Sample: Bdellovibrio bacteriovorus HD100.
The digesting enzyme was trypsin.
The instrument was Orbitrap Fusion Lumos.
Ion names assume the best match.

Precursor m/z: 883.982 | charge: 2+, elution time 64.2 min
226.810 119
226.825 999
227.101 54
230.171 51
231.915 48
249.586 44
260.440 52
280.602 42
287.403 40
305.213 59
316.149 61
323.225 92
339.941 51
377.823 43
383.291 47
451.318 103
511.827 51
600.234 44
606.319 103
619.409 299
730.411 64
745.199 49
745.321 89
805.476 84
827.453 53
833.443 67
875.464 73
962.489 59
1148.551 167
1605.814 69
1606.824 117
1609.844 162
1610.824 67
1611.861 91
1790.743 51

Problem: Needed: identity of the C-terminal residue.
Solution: Residue: lysine (K).

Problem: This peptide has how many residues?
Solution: It contains 10 residues.

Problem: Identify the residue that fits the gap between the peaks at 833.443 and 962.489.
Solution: Gap of 129.046 observed, consistent with residue mass 129.043 for glutamate (E).

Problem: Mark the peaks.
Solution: y3 = 619.409 | b7 = 1148.551 | y1 = 451.318 | b2 = 606.319 | y5 = 805.476 | precursor-NH3(2+) = 875.464 | b4 = 833.443 | b5 = 962.489 | intact tag = 305.213

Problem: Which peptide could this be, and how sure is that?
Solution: (+304.21)-WDLNEGEPAK(+304.21)
Estimated probability: 0.99